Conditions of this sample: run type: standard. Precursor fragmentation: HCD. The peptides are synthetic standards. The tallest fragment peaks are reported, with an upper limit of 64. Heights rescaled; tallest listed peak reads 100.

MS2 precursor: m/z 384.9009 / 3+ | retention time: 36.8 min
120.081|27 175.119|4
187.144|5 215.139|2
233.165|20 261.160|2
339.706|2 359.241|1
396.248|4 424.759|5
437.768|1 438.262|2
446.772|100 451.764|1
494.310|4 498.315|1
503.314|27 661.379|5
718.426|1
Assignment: FITLYRAIR
Probability correct: 99%
Competing matches: none close
Chemical formula: C55H89N15O12
Monoisotopic mass: 1151.6815 Da
Mass error: -0.6 ppm
Explained intensity: 97%
Cleavages seen: 6 of 8
Precursor neutral mass: 1151.681 Da
Stretches of unproven order: Y5-R6, A7-I8
Fragment matches:
m/z 120.081: immonium F
m/z 175.119: y(1)
m/z 187.144: IT-CO internal
m/z 215.139: IT internal
m/z 233.165: a(2)
m/z 261.160: b(2)
m/z 339.706: y(5) 2+
m/z 359.241: y(3)
m/z 396.248: y(6) 2+
m/z 437.768: y(7)-H2O 2+
m/z 438.262: y(7)-NH3 2+
m/z 446.772: y(7) 2+
m/z 494.310: y(8)-H2O 2+
m/z 498.315: y(4)-NH3
m/z 503.314: y(8) 2+
m/z 661.379: y(5)-NH3